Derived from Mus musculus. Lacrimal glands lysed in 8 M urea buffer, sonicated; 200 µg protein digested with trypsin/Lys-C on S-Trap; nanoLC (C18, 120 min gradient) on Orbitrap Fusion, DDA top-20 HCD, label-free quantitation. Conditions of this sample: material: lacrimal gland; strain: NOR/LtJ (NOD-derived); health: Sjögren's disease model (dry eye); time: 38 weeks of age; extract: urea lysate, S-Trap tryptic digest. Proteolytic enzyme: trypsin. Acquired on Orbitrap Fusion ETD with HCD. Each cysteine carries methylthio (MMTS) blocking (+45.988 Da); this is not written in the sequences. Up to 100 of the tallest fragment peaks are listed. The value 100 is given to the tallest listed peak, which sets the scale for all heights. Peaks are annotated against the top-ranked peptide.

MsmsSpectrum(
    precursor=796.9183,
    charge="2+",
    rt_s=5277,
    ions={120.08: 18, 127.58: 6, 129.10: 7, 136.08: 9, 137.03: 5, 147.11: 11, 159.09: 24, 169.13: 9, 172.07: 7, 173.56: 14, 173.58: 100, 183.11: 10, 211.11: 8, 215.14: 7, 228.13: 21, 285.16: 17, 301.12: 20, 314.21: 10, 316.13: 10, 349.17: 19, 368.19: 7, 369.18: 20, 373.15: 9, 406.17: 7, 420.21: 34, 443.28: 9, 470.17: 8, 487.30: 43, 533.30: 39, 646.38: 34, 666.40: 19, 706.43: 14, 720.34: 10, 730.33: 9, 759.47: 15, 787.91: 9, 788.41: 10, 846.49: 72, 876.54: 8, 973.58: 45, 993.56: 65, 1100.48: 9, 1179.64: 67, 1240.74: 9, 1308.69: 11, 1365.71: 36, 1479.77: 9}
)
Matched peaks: y1 +K at 147.11, y3 +SD at 349.17, y4 +A at 420.21, y5 +L at 533.30, y6 +L at 646.38, y7 +I at 759.47, y8 +S at 846.49, y9 +F at 993.56, y10 +W at 1179.64, y11 +E at 1308.69, y12 +G at 1365.71, b2 +IN at 228.13, b3 +G at 285.16, y1-H2O at 129.10, b2-NH3 at 211.11, b6-NH3 at 730.33, prec-H2O++ at 787.91, prec-NH3++ at 788.41, int NG at 172.07, int NGE at 301.12, int SIL at 314.21, int EW at 316.13, int GEW at 373.15, F immonium at 120.08, W immonium at 159.09
Interpretation: INGEWFSILLASDK (0.99)
Monoisotopic mass: 1591.8246 Da
Error: -1.6 ppm
Share of listed intensity explained: 61%
From protein: Major urinary protein 4 (Mup4, P11590)
Organism: Mus musculus
Order not fixed by the main ion series: I1-N2, S12-D13